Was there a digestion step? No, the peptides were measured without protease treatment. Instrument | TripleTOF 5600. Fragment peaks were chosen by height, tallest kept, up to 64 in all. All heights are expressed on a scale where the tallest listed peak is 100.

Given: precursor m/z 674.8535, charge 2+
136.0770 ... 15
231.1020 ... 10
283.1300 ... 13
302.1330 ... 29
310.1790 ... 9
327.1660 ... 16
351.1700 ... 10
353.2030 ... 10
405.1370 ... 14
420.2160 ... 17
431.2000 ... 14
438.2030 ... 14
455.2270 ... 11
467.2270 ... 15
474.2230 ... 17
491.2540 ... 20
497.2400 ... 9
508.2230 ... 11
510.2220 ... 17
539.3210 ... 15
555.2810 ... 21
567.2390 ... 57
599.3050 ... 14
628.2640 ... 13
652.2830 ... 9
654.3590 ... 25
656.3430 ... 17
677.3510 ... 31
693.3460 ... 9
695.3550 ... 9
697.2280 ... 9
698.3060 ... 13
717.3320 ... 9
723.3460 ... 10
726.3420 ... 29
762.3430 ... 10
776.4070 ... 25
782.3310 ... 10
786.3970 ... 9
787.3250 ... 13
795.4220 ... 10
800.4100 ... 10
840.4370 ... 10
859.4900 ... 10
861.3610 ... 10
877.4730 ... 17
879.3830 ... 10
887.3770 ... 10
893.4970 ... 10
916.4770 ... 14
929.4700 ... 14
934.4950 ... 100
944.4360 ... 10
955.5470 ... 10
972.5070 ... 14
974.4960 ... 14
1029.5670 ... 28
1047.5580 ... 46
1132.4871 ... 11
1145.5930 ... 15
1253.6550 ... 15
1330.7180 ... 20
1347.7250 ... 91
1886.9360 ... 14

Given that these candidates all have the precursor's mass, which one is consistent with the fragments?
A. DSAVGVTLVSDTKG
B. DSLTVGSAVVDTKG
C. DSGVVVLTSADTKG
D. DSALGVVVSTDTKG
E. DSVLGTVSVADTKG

E (DSVLGTVSVADTKG). Ion matches (b and y): 1 for A, 2 for B, 2 for C, 1 for D and 8 for E.

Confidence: near certain
Fragment annotation: 302.1330 is b3, 420.2160 is y4, 474.2230 is y5-NH3, 491.2540 is y5, 555.2810 is b6-H2O, 654.3590 is b7-H2O, 677.3510 is y7, 776.4070 is y8, 840.4370 is b9-H2O, 877.4730 is y9, 916.4770 is y10-H2O, 934.4950 is y10, 1029.5670 is y11-H2O, 1047.5580 is y11, 1145.5930 is b12